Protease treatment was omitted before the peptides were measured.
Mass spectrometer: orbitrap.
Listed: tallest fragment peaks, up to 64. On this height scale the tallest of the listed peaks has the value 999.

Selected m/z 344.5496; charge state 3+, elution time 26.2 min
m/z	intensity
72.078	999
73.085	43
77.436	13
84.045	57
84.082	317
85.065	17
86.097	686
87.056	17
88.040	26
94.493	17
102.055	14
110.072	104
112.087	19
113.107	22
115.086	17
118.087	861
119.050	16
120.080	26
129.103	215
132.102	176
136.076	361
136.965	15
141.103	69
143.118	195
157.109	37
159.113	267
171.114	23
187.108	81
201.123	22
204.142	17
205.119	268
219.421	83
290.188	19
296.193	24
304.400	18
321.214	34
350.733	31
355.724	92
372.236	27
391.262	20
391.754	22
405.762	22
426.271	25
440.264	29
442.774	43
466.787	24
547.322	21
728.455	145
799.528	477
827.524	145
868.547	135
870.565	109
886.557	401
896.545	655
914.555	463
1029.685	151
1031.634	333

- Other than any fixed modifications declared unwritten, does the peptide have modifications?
  No.

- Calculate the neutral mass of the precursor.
  It comes to 1030.627 Da, via (m/z − 1.00728) × 3.

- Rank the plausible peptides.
    RSKLRSVSV, confident, 99%

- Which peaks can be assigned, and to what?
  y1	118.087
y2	205.119
y5	547.322
b3	372.236
b5++	321.214
b6	728.455
b7	827.524
b8	914.555
y2-H2O	187.108
b6-H2O++	355.724
b8-H2O	896.545
a7	799.528
a8	886.557
p	1031.634
Imm-K-NH3	84.082
Imm-L/I	86.097
Imm-R-NH3	112.087

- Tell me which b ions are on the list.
  b3, b5, b6, b7 and b8.